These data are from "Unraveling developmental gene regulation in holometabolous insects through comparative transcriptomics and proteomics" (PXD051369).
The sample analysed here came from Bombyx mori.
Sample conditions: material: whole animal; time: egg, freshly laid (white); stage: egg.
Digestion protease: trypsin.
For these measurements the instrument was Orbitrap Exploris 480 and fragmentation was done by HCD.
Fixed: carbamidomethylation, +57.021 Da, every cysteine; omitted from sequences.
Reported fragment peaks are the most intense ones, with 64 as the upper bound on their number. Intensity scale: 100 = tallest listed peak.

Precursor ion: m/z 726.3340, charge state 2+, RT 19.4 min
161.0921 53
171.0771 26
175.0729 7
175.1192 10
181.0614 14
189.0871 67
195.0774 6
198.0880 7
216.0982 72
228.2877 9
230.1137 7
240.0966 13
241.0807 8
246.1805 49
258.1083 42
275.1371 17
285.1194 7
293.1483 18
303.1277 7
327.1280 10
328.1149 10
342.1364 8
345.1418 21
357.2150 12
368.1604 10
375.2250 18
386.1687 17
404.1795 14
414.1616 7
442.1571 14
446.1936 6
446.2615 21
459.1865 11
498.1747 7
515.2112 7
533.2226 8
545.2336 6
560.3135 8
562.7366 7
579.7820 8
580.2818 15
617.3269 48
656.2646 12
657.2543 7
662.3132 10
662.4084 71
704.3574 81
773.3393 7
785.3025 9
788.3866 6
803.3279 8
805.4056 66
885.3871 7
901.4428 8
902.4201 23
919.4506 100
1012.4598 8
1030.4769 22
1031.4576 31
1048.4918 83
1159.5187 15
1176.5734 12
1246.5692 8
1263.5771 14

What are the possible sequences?
TSSQENTSGNAEVK
Match probability: 99%

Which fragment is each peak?
y2 246.1805, y3 375.2250, y4 446.2615, y6 617.3269, y7 704.3574, y8 805.4056, y9 919.4506, y10 1048.4918, y12 1263.5771, b2 189.0871, b4 404.1795, b5 533.2226, y3-H2O 357.2150, y8-NH3 788.3866, y9-H2O 901.4428, y9-NH3 902.4201, y10-H2O 1030.4769, y10-NH3 1031.4576, y11-NH3 1159.5187, y12-NH3 1246.5692, b2-H2O 171.0771, b3-H2O 258.1083, b4-H2O 386.1687, b5-H2O 515.2112, a2 161.0921, int(SS) 175.0729, int(SQ-H2O) 198.0880, int(SQ) 216.0982, int(SSQ-H2O) 285.1194, int(SSQ) 303.1277, int(SQE-H2O) 327.1280, int(SQE) 345.1418, int(SQEN) 459.1865

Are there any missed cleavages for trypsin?
Zero.

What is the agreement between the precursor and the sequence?
That is an error of -0.1 ppm, since the calculated m/z is 726.3341.

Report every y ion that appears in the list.
y2, y3, y4, y6, y7, y8, y9, y10 and y12.

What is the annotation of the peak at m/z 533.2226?
m/z 533.2226 is identified as b5, representing the first 5 residues (TSSQE), charge 1+.